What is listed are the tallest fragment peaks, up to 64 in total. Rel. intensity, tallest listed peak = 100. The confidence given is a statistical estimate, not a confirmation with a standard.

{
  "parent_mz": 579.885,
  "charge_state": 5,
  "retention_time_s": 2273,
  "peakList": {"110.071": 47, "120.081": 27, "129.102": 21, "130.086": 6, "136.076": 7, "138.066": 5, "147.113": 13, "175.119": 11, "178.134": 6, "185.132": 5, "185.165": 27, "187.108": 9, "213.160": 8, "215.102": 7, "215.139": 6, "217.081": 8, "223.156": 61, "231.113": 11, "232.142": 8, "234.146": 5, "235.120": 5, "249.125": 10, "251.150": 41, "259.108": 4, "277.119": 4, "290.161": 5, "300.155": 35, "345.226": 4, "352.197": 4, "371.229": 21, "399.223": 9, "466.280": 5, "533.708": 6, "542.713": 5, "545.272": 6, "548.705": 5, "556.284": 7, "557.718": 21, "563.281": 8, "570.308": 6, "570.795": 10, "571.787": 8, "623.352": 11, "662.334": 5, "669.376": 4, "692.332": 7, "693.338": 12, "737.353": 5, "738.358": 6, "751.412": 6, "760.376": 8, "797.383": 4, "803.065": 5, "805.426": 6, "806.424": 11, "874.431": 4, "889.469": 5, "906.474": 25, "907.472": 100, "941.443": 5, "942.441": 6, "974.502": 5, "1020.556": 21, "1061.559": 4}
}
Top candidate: VIEFEDESSDKDARPVPETQPHLEK
Probability: 0.60
Competing matches: other, 0.40
Peaks accounted for: 110.07 (imm H), 120.08 (imm F), 129.10 (y1-H2O), 130.09 (y1-NH3), 147.11 (y1), 185.17 (a2), 213.16 (b2), 371.23 (y3-H2O), 623.35 (y5), 751.41 (y6)

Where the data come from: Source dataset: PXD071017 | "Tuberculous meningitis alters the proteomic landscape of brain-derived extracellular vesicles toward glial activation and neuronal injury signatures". The sample under study is from Oryctolagus cuniculus. Experimental condition: material: brain-derived extracellular vesicles. Protease used: trypsin. Spectra were acquired on Orbitrap Exploris 240.